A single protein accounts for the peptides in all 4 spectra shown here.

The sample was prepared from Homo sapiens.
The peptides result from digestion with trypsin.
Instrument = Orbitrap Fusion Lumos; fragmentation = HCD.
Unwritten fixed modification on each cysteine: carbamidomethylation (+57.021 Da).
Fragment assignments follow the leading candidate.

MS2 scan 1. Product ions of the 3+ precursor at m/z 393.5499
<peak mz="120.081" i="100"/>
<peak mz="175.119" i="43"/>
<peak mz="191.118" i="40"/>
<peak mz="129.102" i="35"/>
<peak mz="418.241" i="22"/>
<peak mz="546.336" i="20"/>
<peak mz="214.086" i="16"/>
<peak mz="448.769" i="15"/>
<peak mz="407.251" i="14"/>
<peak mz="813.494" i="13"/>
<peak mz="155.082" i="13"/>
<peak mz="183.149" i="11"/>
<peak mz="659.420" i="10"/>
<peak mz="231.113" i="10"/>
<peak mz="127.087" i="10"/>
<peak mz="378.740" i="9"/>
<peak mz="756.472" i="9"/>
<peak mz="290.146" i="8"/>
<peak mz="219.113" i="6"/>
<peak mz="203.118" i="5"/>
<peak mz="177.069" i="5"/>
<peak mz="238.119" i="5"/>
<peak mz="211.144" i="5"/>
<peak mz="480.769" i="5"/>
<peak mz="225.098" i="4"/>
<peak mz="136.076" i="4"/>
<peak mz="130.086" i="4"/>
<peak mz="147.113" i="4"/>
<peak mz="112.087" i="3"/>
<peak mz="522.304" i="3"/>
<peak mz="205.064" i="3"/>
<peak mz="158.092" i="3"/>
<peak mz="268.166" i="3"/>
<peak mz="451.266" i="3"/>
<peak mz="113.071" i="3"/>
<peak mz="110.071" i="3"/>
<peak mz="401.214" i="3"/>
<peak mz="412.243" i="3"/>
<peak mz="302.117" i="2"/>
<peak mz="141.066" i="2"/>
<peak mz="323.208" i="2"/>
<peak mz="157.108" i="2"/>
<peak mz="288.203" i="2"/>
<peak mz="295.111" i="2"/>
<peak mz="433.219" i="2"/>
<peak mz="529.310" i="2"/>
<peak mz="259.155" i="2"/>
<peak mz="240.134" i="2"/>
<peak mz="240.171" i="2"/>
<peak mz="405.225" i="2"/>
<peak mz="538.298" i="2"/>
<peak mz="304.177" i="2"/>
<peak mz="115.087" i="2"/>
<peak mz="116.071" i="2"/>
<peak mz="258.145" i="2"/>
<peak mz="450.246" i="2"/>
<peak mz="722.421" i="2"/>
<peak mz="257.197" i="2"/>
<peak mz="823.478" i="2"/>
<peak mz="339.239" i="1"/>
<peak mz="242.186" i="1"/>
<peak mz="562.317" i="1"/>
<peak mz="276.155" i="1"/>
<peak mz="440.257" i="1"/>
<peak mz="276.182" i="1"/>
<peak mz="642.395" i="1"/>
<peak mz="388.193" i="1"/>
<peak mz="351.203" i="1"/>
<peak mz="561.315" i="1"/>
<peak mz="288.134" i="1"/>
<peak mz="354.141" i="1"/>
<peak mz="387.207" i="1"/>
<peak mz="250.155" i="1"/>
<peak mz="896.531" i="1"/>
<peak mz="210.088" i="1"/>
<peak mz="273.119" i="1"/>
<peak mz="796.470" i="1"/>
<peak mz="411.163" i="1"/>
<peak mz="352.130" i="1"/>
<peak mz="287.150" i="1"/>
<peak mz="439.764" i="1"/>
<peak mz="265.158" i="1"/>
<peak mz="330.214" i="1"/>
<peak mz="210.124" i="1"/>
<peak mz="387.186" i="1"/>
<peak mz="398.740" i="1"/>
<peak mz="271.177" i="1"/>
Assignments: 175.119: y(1), 290.146: y(2), 418.241: y(3), 546.336: y(4), 659.420: y(5), 330.214: y(5)++, 756.472: y(6), 378.740: y(6)++, 813.494: y(7), 407.251: y(7)++, 480.769: y(8)++, 219.113: b(2), 157.108: y(1)-H2O, 158.092: y(1)-NH3, 273.119: y(2)-NH3, 401.214: y(3)-NH3, 529.310: y(4)-NH3, 265.158: y(4)-NH3++, 642.395: y(5)-NH3, 796.470: y(7)-NH3, 398.740: y(7)-NH3++, 896.531: y(8)-CH4SO, 448.769: y(8)-CH4SO++, 191.118: a(2), 127.087: int GP-CO, 155.082: int GP, 177.069: int M[Oxidation]G-CO, 183.149: int PL-CO, 205.064: int M[Oxidation]G, 211.144: int PL, 242.186: int LK, 257.197: int KK, 268.166: int GPL, 295.111: int FM[Oxidation], 302.117: int M[Oxidation]GP, 339.239: int PLK, 352.130: int FM[Oxidation]G, 112.087: Imm-R-NH3, 120.081: Imm-F
Best hit: AFM[Oxidation]GPLKKDR
Match probability: 99%

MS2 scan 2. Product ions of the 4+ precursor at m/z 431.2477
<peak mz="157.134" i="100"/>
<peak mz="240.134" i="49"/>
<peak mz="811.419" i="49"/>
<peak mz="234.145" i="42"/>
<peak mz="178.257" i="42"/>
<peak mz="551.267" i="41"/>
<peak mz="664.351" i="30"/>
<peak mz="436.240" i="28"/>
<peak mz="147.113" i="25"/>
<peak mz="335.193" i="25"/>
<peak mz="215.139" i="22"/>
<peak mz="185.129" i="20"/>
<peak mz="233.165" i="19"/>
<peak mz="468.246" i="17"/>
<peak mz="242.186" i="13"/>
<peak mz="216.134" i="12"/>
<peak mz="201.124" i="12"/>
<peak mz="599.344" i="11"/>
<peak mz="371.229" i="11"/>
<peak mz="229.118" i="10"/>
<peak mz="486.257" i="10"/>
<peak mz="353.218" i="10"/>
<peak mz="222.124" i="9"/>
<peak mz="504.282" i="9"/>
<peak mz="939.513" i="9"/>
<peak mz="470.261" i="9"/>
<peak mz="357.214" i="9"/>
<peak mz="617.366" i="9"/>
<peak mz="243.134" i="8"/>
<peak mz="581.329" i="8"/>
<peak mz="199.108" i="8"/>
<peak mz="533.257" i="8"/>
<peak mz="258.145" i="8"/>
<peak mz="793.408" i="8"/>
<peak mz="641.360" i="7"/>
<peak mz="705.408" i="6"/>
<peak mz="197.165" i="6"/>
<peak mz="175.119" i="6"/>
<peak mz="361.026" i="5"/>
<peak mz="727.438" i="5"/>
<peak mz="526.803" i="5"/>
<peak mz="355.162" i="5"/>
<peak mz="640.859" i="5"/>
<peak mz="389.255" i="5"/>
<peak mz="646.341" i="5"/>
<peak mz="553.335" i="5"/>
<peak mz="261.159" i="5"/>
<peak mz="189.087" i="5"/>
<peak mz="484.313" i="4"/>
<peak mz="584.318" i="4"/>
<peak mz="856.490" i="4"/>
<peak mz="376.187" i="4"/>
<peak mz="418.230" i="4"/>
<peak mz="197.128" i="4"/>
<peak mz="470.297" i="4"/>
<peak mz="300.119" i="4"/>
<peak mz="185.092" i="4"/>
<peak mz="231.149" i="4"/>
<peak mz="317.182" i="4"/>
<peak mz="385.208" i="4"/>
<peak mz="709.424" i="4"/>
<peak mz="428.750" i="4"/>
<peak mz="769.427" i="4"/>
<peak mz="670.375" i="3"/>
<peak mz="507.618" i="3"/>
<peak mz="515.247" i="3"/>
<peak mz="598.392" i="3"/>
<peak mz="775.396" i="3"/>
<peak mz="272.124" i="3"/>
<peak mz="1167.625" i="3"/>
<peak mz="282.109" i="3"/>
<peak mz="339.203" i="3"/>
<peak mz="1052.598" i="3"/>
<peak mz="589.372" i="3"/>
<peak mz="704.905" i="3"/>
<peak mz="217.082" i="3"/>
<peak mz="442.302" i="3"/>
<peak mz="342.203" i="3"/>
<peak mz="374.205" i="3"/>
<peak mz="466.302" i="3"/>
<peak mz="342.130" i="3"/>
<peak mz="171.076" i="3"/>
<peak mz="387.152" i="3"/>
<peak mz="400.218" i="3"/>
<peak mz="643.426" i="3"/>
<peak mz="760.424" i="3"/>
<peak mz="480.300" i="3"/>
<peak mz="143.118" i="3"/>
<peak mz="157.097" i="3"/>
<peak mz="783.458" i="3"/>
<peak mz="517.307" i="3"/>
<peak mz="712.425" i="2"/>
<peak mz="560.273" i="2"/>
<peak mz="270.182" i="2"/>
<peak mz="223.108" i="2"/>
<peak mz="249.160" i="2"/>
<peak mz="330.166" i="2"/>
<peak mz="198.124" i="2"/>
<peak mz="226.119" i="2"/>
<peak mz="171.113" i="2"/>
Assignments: 147.113: y(1), 234.145: y(2), 335.193: y(3), 436.240: y(4), 551.267: y(5), 664.351: y(6), 811.419: y(7), 939.513: y(8), 470.261: y(8)++, 1052.598: y(9), 526.803: y(9)++, 1167.625: y(10), 584.318: y(10)++, 640.859: y(11)++, 704.905: y(12)++, 769.427: y(13)++, 185.129: b(2), 670.375: b(6), 783.458: b(7), 216.134: y(2)-H2O, 317.182: y(3)-H2O, 418.230: y(4)-H2O, 533.257: y(5)-H2O, 646.341: y(6)-H2O, 793.408: y(7)-H2O, 760.424: y(13)-H2O++, 157.134: a(2), 171.076: int TS-H2O, 189.087: int TS, 201.124: int ID-CO, 215.139: int LE-CO, 217.082: int DT, 229.118: int ID, 233.165: int FI-CO, 240.134: int EK-H2O, 242.186: int KI, 243.134: int LE, 258.145: int EK, 261.159: int FI, 330.166: int IDT, 342.203: int IDL, 353.218: int LEK-H2O, 357.214: int KID, 371.229: int LEK, 376.187: int FID, 389.255: int LKF, 470.297: int KIDL, 484.313: int LEKI, 486.257: int EKID, 504.282: int DLKF, 641.360: y(11)++ M+1
Best hit: ALEKIDLKFIDTTSK
Match probability: 99%

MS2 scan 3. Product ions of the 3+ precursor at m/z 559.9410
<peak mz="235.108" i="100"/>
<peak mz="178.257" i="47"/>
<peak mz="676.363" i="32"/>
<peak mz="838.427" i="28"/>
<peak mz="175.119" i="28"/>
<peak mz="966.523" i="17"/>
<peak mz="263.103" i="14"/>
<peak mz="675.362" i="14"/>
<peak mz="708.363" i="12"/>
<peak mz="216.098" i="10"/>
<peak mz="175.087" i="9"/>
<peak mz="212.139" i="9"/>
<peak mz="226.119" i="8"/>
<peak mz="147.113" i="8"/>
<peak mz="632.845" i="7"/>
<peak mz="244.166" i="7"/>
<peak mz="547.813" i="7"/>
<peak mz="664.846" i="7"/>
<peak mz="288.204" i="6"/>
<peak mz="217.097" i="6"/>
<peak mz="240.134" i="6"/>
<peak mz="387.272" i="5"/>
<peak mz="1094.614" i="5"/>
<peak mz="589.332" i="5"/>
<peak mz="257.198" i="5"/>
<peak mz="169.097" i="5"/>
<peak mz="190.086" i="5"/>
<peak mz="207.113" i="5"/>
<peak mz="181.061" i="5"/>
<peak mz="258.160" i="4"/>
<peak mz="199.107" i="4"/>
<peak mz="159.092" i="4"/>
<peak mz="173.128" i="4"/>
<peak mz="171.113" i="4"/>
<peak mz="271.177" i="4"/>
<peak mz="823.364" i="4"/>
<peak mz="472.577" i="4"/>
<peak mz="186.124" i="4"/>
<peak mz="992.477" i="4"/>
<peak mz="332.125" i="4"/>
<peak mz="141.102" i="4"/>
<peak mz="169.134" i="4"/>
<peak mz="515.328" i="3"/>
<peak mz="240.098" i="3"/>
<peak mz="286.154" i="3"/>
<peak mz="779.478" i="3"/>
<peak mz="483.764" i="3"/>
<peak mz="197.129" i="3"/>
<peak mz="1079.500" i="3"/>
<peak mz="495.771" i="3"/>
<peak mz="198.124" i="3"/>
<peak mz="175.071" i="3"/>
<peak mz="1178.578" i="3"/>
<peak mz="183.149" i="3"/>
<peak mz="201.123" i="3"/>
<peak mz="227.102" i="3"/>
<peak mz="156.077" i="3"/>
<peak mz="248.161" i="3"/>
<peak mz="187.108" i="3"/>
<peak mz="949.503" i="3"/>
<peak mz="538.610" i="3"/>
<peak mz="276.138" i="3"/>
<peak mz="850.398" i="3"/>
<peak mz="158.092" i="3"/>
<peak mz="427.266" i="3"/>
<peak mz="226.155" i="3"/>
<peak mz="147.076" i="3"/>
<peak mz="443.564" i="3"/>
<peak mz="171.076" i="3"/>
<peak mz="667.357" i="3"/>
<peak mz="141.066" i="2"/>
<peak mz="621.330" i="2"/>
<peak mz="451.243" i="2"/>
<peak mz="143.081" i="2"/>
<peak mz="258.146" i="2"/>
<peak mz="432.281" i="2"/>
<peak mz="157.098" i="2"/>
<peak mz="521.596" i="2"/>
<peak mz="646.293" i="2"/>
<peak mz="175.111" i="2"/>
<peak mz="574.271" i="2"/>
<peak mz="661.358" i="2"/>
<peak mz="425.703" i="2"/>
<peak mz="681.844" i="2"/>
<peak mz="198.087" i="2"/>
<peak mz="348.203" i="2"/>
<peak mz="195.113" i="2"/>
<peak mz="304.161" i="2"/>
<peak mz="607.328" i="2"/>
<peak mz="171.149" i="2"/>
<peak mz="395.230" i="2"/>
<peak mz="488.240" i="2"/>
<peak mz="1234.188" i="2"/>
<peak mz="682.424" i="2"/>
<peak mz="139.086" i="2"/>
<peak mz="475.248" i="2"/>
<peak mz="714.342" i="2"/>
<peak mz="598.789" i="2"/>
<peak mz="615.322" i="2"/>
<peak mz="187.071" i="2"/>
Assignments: 175.119: y(1), 288.204: y(2), 387.272: y(3), 515.328: y(4), 675.362: y(5), 838.427: y(6), 966.523: y(7), 483.764: y(7)++, 1094.614: y(8), 547.813: y(8)++, 621.330: y(9)++, 664.846: y(10)++, 443.564: y(10)+++, 708.363: y(11)++, 472.577: y(11)+++, 521.596: y(12)+++, 263.103: b(2), 158.092: y(1)-NH3, 271.177: y(2)-NH3, 949.503: y(7)-NH3, 475.248: y(7)-NH3++, 589.332: y(9)-CH4SO++, 632.845: y(10)-CH4SO++, 676.363: y(11)-CH4SO++, 332.125: b(3)-H2O, 823.364: b(7)-NH3, 235.108: a(2), 538.610: precursor-CH4SO+++, 147.076: int SS-CO, 175.071: int SS, 257.198: int KK, 276.138: int M[Oxidation]K
Best hit: DFSSM[Oxidation]KKYCQVIR
Match probability: 99%

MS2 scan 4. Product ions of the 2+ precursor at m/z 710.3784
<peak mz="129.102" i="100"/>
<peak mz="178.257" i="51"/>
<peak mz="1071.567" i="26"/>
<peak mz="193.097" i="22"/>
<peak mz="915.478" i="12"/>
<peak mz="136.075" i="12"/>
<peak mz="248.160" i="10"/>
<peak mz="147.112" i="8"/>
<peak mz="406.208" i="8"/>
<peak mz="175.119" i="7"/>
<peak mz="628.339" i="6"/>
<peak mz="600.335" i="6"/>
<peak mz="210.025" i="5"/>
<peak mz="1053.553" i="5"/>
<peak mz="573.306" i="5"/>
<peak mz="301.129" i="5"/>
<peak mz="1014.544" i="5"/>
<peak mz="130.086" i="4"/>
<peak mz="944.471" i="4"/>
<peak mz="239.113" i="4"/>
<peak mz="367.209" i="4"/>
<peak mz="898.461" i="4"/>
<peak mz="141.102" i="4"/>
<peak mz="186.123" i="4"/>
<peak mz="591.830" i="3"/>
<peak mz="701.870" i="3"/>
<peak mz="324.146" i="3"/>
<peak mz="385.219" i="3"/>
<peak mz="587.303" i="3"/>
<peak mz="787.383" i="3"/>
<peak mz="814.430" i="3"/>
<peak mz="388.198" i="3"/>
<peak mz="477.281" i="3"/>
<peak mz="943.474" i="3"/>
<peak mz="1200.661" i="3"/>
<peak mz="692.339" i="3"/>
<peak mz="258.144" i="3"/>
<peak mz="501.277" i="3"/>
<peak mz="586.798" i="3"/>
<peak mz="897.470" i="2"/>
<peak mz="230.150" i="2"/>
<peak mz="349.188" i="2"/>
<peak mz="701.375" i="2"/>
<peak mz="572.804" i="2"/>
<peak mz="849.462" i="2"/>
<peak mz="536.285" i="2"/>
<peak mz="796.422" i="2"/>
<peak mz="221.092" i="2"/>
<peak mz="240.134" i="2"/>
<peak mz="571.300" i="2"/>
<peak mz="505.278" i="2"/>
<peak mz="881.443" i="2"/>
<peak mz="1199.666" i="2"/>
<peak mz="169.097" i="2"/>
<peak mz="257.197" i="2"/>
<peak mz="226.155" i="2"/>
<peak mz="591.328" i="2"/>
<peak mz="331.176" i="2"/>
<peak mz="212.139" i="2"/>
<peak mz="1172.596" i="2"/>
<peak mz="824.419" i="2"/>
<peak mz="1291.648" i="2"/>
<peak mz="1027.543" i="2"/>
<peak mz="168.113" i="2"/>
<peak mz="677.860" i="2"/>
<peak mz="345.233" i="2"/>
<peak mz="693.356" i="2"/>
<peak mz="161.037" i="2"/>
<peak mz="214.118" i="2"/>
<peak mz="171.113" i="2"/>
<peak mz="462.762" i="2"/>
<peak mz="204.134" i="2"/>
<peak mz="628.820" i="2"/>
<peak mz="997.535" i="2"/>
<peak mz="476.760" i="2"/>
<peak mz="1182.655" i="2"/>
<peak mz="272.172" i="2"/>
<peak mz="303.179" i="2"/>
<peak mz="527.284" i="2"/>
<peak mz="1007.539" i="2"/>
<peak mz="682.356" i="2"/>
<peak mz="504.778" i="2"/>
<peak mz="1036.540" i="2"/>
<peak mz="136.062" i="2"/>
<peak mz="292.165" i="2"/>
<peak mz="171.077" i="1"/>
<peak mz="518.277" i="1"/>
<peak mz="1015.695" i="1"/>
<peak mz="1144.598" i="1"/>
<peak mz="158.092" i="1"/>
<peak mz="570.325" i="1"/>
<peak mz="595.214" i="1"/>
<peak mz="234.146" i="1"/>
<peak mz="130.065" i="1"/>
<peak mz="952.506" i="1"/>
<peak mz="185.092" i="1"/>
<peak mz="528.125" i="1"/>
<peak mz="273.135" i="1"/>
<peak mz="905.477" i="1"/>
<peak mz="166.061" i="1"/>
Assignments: 147.112: y(1), 248.160: y(2), 385.219: y(3), 571.300: y(4), 814.430: y(6), 915.478: y(7), 1014.544: y(8), 1071.567: y(9), 536.285: y(9)++, 1199.666: y(10), 600.335: y(10)++, 221.092: b(2), 349.188: b(3), 406.208: b(4), 505.278: b(5), 693.356: b(7), 849.462: b(8), 518.277: b(9)++, 1172.596: b(10), 586.798: b(10)++, 129.102: y(1)-H2O, 130.086: y(1)-NH3, 230.150: y(2)-H2O, 367.209: y(3)-H2O, 796.422: y(6)-H2O, 897.470: y(7)-H2O, 898.461: y(7)-NH3, 1053.553: y(9)-H2O, 527.284: y(9)-H2O++, 591.328: y(10)-H2O++, 331.176: b(3)-H2O, 388.198: b(4)-H2O, 193.097: a(2), 477.281: a(5), 1144.598: a(10), 701.375: precursor-H2O++, 701.870: precursor-NH3++, 240.134: int GVT-H2O, 258.144: int GVT, 136.075: Imm-Y, 587.303: b(10)++ M+1, 1200.661: y(10) M+1
Best hit: GYKGVTSRWHTK
Match probability: 99%

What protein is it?
Large ribosomal subunit protein uL3 (RPL3, P39023).

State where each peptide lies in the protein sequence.
DFSSMKKYCQVIR (149-161), GYKGVTSRWHTK (227-238), ALEKIDLKFIDTTSK (359-373), AFMGPLKKDR (387-396).

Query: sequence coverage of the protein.
That is 50 of 403 residues, so 12%.